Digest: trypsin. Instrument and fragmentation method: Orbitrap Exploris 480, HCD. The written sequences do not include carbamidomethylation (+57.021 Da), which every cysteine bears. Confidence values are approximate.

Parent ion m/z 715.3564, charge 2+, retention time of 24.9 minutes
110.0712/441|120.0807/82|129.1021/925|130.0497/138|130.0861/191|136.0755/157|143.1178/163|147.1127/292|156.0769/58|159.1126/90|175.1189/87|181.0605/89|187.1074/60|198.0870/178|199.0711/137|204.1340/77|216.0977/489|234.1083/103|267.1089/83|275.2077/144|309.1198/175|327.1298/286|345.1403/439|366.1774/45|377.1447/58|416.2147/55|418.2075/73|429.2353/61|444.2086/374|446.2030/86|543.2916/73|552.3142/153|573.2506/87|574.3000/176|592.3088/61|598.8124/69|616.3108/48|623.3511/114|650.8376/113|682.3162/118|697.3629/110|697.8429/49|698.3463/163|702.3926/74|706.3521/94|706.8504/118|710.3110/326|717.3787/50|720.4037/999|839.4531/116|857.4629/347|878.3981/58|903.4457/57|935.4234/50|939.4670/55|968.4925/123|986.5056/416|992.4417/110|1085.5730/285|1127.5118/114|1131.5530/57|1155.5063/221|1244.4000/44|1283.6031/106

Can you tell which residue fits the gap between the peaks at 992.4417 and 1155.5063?
For a gap of 163.0646, the match is tyrosine (Y), with residue mass 163.0633.

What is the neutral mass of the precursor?
The expression (m/z − 1.00728) × 2 evaluates to 1428.698 Da.

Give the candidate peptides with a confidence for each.
- [Acetyl]-SSQVEHPAGGYKK (prob. 99%)

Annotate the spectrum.
110.0712 imm. H, 129.1021 y1-H2O, 130.0497 b1, 130.0861 y1-NH3, 136.0755 imm. Y, 147.1127 y1, 198.0870 int(SQ-H2O), 199.0711 b2-H2O, 216.0977 int(SQ), 267.1089 int(EH), 275.2077 y2, 327.1298 b3-H2O, 345.1403 b3, 366.1774 int(VEH), 416.2147 a4, 429.2353 y8^2+, 444.2086 b4, 446.2030 int(PAGGY), 543.2916 y10^2+, 552.3142 y5, 573.2506 b5, 574.3000 int(PAGGYK), 598.8124 y11-NH3^2+, 623.3511 y6, 650.8376 y12^2+, 682.3162 a6, 706.3521 precursor-H2O^2+, 706.8504 precursor-NH3^2+, 710.3110 b6, 720.4037 y7, 857.4629 y8, 878.3981 b8, 935.4234 b9, 968.4925 y9-H2O, 986.5056 y9, 992.4417 b10, 1085.5730 y10, 1127.5118 a11, 1155.5063 b11, 1283.6031 b12

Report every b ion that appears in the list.
b1, b3, b4, b5, b6, b8, b9, b10, b11 and b12.

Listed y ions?
y1, y2, y5, y6, y7, y8, y9, y10 and y12.